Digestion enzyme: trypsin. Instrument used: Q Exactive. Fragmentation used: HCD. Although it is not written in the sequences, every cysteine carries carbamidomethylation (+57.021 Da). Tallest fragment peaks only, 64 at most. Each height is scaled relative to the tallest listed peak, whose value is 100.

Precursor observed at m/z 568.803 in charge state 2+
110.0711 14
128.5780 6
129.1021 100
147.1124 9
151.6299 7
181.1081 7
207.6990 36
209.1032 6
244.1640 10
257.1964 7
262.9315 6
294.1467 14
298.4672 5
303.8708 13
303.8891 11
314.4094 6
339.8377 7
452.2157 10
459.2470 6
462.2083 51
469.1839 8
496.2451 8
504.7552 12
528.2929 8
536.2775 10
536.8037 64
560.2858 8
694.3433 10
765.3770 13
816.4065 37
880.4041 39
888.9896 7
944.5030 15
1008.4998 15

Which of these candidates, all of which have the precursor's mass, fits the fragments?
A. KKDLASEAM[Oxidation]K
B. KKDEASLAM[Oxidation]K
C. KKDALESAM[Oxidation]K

The answer is C. For the b and y ions, the match counts are 7 for A, 7 for B and 9 for C.

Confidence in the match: 0.99
Annotated peaks:
129.1021 y1-H2O
147.1124 y1
257.1964 b2
294.1467 y2
452.2157 y4
496.2451 y9-NH3²⁺
504.7552 y9²⁺
536.8037 precursor-CH4SO²⁺
560.2858 precursor-NH3²⁺
694.3433 y6
765.3770 y7
816.4065 y8-CH4SO
880.4041 y8
944.5030 y9-CH4SO
1008.4998 y9